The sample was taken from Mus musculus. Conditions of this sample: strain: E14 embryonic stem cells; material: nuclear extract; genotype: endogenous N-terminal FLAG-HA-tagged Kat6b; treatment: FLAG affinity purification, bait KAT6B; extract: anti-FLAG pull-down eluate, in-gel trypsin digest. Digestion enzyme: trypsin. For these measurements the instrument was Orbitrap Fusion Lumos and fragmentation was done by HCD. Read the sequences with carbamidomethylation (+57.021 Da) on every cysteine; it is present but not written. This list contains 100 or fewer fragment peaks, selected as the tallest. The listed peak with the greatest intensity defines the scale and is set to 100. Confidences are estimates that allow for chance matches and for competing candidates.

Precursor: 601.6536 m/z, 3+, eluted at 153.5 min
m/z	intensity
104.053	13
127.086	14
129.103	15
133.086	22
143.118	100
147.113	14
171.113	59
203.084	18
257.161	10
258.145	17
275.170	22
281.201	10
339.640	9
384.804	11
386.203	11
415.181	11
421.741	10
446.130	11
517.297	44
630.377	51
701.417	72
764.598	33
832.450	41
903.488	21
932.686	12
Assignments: y1 +K (147.113), y2 +Q (275.170), y4 +IE (517.297), y5 +I (630.377), y6 +A (701.417), y7 +M (832.450), y8 +A (903.488), b2 +GL (171.113), b4 +ED (415.181), y1-H2O (129.103), y2-H2O (257.161), y2-NH3 (258.145), y3-H2O (386.203), a2 (143.118), internal AM (203.084), immonium M (104.053)
Assignment: GLEDITASIAMAIIEQK, probability 0.99
Formula: C78H135N19O27S
Theoretical neutral mass: 1801.9496 Da
Matched intensity: 80%
Backbone bonds with an ion: 9 of 16
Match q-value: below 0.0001
Protein match: Gem (Nuclear organelle) associated protein 4 (Gemin4, Q6P6L6)
Protein positions: 398-414
Measured neutral mass: 1801.939 Da